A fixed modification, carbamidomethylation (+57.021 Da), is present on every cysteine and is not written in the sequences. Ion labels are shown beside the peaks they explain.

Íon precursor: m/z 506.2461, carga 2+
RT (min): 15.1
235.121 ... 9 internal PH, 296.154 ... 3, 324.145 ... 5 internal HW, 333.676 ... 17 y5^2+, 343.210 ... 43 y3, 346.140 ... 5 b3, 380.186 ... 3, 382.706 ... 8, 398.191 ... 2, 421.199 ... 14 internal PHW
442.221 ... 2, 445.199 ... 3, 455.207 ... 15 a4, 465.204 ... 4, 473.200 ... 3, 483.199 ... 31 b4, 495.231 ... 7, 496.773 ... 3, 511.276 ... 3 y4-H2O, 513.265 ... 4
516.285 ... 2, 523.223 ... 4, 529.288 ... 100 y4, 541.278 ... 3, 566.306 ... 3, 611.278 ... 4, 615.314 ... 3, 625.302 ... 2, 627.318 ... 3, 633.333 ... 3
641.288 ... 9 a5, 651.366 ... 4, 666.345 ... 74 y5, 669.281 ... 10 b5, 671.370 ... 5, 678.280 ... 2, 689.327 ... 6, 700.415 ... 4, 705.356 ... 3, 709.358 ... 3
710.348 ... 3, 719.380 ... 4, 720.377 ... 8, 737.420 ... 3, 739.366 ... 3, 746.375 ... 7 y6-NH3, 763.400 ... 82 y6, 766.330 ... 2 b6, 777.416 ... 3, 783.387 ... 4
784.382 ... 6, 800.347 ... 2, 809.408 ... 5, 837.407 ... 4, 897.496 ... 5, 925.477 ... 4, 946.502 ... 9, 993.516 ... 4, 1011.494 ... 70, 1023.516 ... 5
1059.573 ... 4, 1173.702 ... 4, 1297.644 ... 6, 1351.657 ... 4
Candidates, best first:
#1 [+27.9949]-GYPHWPAR	0.75

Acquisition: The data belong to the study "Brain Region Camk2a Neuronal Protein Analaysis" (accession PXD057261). The biological material was derived from Mus musculus. Sample conditions: extract: BONCAT-labelled protein enrichment (DBCO beads). Protein digestion was performed with trypsin. MS/MS acquired on timsTOF Pro.